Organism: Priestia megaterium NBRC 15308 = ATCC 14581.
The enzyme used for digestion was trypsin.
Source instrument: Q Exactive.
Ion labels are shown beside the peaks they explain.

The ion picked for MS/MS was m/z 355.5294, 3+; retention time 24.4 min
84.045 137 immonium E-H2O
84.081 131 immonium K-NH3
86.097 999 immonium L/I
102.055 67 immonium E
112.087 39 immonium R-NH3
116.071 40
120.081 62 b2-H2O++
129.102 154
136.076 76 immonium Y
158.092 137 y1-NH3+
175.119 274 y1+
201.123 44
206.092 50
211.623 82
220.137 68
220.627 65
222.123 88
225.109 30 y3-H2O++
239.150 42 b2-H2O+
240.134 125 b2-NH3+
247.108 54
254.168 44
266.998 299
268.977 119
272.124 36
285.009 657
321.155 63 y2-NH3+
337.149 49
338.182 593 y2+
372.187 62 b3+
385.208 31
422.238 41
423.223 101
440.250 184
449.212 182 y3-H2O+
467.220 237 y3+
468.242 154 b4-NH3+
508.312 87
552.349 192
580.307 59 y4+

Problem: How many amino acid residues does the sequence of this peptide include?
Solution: The peptide has 8 residues.

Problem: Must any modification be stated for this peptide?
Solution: No, none.

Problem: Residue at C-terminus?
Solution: Arginine (R).

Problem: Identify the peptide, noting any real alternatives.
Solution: QKDILEYR
P(correct): 99%

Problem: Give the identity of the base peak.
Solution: The m/z 86.097 peak is immonium L/I, meaning the immonium ion of leucine or isoleucine.

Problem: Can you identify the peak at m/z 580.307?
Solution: Peak m/z 580.307 -> y4+: the last 4 residues (LEYR), charge 1+.

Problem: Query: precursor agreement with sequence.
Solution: That is an error of +0.2 ppm, since the calculated m/z is 355.5293.